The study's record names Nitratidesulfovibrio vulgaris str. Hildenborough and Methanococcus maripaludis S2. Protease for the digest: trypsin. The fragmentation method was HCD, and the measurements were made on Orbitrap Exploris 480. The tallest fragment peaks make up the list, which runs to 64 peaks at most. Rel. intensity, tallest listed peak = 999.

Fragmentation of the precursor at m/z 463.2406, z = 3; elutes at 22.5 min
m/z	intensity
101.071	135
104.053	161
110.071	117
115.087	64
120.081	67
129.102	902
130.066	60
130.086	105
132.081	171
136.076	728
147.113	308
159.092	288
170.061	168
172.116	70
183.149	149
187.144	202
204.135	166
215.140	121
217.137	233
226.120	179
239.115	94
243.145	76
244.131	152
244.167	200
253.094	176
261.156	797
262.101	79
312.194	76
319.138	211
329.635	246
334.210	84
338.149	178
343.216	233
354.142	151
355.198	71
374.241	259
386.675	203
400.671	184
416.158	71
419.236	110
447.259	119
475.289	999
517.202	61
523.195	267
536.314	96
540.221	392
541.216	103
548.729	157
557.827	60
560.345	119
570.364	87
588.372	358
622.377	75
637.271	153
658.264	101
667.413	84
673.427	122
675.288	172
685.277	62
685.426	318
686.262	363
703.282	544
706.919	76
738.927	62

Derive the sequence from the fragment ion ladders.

Precursor m/z = 463.2406, charge = 3+, neutral mass = 1386.700 Da.

From a start of water plus a proton (19.018), the y ions read from the C-terminal end:
y1 147.113: +128.095 = K
y2 261.156: +114.043 = N
y3 374.241: +113.085 = L/I
y4 475.289: +101.048 = T
y5 588.372: +113.083 = L/I
y6 685.426: +97.054 = P
Interval from the last y ion to the full peptide (MH+): 702.28 = residues left unassigned

b ladder as read from the N-terminus, with a proton (1.007) as the base:
b? 540.221: +539.214 = residues left unassigned
b? 703.282: +163.061 = Y

Partial sequence: <539.214>YPLTLNK. I and L are not distinguished.

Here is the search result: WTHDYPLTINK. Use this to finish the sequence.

539.214: WTHD, 539.213 by calculation
Calculated mass 1386.693 Da; observed 1386.700 Da.

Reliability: confident
Ion assignments: 110.07 [Imm-H]; 129.10 [y1-H2O]; 130.09 [y1-NH3]; 136.08 [Imm-Y]; 147.11 [y1]; 159.09 [Imm-W]; 187.14 [int(LT-CO)]; 215.14 [int(LT)]; 239.12 [int(TH)]; 243.15 [y2-H2O]; 244.13 [y2-NH3]; 253.09 [int(HD)]; 261.16 [y2]; 312.19 [int(PLT)]; 334.21 [y6-H2O^2]; 343.22 [y6^2]; 354.14 [int(THD)]; 374.24 [y3]; 400.67 [b6^2]; 416.16 [int(HDY)]; 475.29 [y4]; 517.20 [int(THDY)]; 540.22 [b4]; 570.36 [y5-H2O]; 588.37 [y5]; 667.41 [y6-H2O]; 675.29 [a5]; 685.28 [b5-H2O]; 685.43 [y6]; 703.28 [b5]